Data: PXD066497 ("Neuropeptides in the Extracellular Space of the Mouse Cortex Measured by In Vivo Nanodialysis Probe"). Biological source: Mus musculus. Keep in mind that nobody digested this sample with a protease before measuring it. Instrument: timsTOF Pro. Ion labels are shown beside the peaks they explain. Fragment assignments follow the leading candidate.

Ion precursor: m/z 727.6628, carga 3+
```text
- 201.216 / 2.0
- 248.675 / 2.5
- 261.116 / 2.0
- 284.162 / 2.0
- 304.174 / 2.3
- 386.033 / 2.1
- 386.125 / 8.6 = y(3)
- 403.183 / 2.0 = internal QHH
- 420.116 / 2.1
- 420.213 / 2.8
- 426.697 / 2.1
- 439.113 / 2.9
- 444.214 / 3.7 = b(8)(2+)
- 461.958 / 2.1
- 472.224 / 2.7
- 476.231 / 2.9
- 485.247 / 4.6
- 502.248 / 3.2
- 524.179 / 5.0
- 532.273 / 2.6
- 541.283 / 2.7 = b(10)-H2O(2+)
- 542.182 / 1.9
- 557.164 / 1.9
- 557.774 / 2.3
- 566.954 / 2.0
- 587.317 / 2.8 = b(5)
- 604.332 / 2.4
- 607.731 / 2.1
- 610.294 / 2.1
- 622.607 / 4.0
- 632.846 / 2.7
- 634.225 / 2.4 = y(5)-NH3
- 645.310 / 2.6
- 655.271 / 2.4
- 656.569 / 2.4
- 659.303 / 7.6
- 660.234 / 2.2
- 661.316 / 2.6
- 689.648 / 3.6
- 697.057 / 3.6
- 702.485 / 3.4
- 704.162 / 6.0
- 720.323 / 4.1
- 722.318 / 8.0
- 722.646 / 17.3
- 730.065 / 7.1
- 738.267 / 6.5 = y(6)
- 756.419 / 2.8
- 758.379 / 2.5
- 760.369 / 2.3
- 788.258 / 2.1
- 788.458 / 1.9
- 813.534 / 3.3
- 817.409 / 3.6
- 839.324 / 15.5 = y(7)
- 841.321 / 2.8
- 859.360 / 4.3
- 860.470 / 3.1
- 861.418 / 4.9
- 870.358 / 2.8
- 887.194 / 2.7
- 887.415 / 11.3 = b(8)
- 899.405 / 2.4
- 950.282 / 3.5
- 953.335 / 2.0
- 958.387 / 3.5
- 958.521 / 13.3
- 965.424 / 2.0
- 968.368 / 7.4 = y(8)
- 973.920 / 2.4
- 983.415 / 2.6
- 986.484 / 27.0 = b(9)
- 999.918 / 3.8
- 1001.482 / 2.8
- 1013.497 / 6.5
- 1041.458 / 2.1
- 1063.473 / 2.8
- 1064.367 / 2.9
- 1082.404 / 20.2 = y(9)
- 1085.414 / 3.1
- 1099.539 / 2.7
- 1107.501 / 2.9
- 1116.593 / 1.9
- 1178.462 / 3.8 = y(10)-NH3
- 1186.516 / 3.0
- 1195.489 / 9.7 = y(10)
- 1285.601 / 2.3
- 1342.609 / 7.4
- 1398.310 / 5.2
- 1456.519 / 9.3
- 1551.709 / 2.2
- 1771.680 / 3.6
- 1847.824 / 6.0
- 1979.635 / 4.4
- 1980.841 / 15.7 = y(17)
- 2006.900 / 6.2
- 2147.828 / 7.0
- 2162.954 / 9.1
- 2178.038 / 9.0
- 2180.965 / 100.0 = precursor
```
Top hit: TVETRDGQVINETSQHHDD
Confidence: very strong
Lower-ranked matches: none in contention
Modifications: none
Elemental formula: C87H137N29O37
Precursor error: -3.0 ppm
Backbone bonds with an ion: 9 of 18
From protein: Vimentin (Vim, P20152)
Organism: Mus musculus
Order not shown by the fragments: T1-V2, E3-R5, D6-Q8, S14-H16, H17-D19